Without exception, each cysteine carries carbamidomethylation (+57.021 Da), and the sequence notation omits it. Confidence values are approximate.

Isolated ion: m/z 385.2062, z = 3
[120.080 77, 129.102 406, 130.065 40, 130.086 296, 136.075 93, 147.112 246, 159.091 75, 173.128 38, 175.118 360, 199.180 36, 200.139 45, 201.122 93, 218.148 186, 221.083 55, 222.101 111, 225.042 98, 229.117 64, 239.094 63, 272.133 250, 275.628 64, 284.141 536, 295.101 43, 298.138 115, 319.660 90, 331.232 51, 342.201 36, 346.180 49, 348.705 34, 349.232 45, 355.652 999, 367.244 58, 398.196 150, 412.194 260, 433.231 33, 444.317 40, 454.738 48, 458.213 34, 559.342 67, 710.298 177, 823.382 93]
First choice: RDWHDLIAK
Certainty: 0.99
Next best: none found
PTMs: none; Formula: C52H80N16O14; Mass error: -6.2 ppm; Matched intensity: 64%; Bonds covered: 7 of 8; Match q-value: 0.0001; Protein: Nebulin (Neb, A0A571BF58); Order taken from the database: R1-D2
Identified fragments: 355.652 -> b5++, 129.102 -> y1-H2O, 130.086 -> y1-NH3, 412.194 -> b6++, 272.133 -> b2, 147.112 -> y1, 218.148 -> y2, 710.298 -> b5, 298.138 -> b4++, 201.122 -> y2-NH3, 823.382 -> b6, 159.091 -> imm. W, 559.342 -> y5, 229.117 -> DL internal, 331.232 -> y3, 200.139 -> y2-H2O, 444.317 -> y4, 342.201 -> DLI internal, 348.705 -> y6++, 458.213 -> b3, 433.231 -> y7-NH3++

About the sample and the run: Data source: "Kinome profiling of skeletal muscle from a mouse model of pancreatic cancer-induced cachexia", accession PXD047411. Sampled organism(s): Mus musculus. Recorded for this sample: strain: C57BL/6J; material: quadriceps muscle; extract: multiplexed kinase inhibitor bead enrichment. The digesting enzyme was trypsin. Instrument and fragmentation method: Q Exactive HF, HCD.